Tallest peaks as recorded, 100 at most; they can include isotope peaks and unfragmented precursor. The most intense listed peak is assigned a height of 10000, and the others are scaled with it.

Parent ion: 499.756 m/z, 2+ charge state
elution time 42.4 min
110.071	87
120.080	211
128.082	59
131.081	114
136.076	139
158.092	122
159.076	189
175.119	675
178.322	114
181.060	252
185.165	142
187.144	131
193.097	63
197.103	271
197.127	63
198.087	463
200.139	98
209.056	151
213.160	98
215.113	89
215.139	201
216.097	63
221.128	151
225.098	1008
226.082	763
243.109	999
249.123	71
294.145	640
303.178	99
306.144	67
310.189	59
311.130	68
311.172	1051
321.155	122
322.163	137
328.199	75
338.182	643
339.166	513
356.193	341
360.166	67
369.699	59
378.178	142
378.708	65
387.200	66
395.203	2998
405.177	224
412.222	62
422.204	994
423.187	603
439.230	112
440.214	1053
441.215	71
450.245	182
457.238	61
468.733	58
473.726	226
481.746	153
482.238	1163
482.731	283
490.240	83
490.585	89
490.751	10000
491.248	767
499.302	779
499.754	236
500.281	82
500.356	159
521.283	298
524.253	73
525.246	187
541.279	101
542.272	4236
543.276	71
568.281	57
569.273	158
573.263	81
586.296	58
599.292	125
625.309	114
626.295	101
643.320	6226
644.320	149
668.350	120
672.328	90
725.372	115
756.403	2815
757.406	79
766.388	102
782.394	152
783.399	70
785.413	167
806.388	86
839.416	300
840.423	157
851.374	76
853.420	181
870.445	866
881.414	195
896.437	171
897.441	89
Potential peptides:
1. QNITFGYR (prob. 0.99)
Chemical formula: C45H67N13O13
Calculated monoisotopic mass: 997.4981 Da
Share of listed intensity explained: 76%
Bond coverage: 7 of 7
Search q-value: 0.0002
Observed mass: 997.497 Da
Fragment annotation: {"120.080": "imm F", "136.076": "imm Y", "158.092": "y1-17", "175.119": "y1", "187.144": "int. IT-28", "197.127": "int. IT-18", "215.113": "a2", "215.139": "int. IT", "221.128": "int. TF-28", "225.098": "b2-18", "226.082": "b2-17", "243.109": "b2", "249.123": "int. TF", "306.144": "int. TFG", "321.155": "y2-17", "322.163": "y5^2", "328.199": "a3", "338.182": "y2", "339.166": "b3-17", "356.193": "b3", "369.699": "y6-18^2", "378.178": "y3-17", "378.708": "y6^2", "395.203": "y3", "439.230": "b4-18", "440.214": "b4-17", "441.215": "b4-17+i", "457.238": "b4", "490.751": "prec-18^2", "491.248": "prec-18^2+i", "499.754": "prec^2", "525.246": "y4-17", "542.272": "y4", "543.276": "y4+i", "586.296": "b5-18", "625.309": "y5-18", "626.295": "y5-17", "643.320": "y5", "644.320": "y5+i", "756.403": "y6", "757.406": "y6+i", "806.388": "b7-18", "853.420": "y7-17", "870.445": "y7"}

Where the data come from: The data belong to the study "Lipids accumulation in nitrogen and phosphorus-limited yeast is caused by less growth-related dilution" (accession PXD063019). Organisms in this study: Yarrowia lipolytica and Rhodotorula toruloides. Sample conditions: strain: IFO0880; material: cells; method: label-free data-dependent acquisition, Orbitrap Fusion Lumos. For digestion, trypsin was used. Fragmented by HCD.